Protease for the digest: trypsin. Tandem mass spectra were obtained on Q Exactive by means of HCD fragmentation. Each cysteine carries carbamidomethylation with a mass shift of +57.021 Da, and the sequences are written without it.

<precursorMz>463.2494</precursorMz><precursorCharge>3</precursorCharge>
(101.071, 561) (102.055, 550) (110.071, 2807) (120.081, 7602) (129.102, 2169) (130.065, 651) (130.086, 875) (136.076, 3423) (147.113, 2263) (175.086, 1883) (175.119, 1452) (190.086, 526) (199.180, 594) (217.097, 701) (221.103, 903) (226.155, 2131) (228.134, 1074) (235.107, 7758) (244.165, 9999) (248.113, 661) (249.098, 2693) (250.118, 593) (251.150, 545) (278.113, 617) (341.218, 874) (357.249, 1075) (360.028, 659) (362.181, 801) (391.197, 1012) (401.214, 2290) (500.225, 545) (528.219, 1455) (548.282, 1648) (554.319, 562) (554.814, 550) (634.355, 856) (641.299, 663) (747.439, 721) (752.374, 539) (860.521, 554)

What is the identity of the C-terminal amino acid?
Lysine, written K.

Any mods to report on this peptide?
Nope.

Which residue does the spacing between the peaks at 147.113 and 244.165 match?
Peak-to-peak difference 97.052; matches proline (P), residue mass 97.053.

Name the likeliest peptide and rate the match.
DFQHILNYLPK
Est. probability: 99%

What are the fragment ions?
[(147.113, "y1"), (244.165, "y2"), (357.249, "y3"), (634.355, "y5"), (747.439, "y6"), (860.521, "y7"), (528.219, "b4"), (641.299, "b5"), (129.102, "y1-H2O"), (130.086, "y1-NH3"), (226.155, "y2-H2O"), (554.814, "y9-NH3(2+)"), (235.107, "a2"), (500.225, "a4"), (228.134, "int. LN"), (250.118, "int. NY-CO"), (251.150, "int. HI"), (278.113, "int. NY"), (341.218, "int. ILN"), (391.197, "int. LNY"), (101.071, "Imm-Q"), (110.071, "Imm-H"), (120.081, "Imm-F"), (136.076, "Imm-Y")]

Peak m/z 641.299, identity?
The ion b5 gives the peak at m/z 641.299; it corresponds to the first 5 residues (DFQHI), charge 1+.